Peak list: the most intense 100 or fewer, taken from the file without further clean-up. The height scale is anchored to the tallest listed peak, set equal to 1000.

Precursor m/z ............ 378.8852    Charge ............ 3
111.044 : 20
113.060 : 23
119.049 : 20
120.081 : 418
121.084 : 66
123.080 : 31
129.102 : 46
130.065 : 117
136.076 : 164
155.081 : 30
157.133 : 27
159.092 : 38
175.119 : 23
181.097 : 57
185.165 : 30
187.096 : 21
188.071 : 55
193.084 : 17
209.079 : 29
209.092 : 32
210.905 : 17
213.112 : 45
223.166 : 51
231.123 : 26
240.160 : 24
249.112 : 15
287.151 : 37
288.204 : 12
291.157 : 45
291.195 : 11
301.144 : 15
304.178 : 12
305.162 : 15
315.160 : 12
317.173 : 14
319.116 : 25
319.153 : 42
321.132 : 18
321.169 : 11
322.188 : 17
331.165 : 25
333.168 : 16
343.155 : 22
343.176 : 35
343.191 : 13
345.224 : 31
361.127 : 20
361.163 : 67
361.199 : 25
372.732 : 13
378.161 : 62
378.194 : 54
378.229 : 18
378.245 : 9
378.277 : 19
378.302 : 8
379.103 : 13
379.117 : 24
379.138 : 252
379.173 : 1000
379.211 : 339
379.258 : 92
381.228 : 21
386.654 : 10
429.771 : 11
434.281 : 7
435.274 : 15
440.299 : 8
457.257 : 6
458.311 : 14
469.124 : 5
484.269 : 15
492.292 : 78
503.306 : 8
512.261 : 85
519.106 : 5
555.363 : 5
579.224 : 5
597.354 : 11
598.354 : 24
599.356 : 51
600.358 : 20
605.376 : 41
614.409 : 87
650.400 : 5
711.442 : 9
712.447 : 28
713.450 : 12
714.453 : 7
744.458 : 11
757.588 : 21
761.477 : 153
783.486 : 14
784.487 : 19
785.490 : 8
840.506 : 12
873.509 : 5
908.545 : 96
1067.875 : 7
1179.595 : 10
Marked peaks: 322.188: y2 +RF, 435.274: y3 +I, 492.292: y4 +G, 605.376: y5 +L, 761.477: y6 +R, 908.545: y7 +F, 503.306: y8 2+ +P, 304.178: y2-H2O, 305.162: y2-NH3, 372.732: y6-NH3 2+, 209.092: b2-H2O, 512.261: b4-H2O, 440.299: int(RLGI), 120.081: imm(F), 121.084: imm(F) 13C
Possible peptides: {"EPFRLGIRF": "firm"}
PTMs: none
Molecular formula: C54H83N15O12
Share of listed intensity explained: 22%
Bonds covered: 7 of 8
Protein's organism: Homo sapiens
Neutral mass: 1133.634 Da
Residues whose order the peaks leave open: R8-F9

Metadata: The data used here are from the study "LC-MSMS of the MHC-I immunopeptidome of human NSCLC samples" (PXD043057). The sample derives from Homo sapiens. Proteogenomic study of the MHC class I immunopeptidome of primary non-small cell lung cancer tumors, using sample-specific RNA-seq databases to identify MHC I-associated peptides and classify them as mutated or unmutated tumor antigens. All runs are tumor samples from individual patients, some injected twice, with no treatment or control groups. Conditions of this sample: material: lung tumor tissue; clinical group: non-small cell lung carcinoma; extract: MHC class I immunoprecipitation (W6/32), eluted peptides. No enzymatic digestion preceded the measurement of these peptides. Data were collected on orbitrap.